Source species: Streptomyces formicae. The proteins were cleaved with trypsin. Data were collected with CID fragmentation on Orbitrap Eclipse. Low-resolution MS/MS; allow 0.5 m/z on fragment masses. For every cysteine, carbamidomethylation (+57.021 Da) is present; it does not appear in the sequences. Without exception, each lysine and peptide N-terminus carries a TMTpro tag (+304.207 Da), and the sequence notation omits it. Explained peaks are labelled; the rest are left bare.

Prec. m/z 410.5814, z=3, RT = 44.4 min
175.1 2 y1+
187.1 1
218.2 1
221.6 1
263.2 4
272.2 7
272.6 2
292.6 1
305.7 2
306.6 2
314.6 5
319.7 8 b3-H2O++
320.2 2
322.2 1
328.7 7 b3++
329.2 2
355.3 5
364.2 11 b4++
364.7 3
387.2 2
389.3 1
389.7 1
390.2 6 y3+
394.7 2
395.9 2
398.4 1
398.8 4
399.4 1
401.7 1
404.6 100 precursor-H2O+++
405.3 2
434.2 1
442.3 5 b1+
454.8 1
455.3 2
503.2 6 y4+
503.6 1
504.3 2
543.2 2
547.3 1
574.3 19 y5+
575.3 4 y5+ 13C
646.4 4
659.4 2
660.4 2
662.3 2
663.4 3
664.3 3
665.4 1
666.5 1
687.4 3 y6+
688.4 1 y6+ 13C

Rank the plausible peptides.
{"HTLALTNR": 0.99}

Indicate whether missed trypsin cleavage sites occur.
None present.

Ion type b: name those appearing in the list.
b1, b3 and b4.

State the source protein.
UDP-N-acetylenolpyruvoylglucosamine reductase (murB, A0ABY3WDT2), residues 308 to 315.

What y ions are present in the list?
y1, y3, y4, y5 and y6.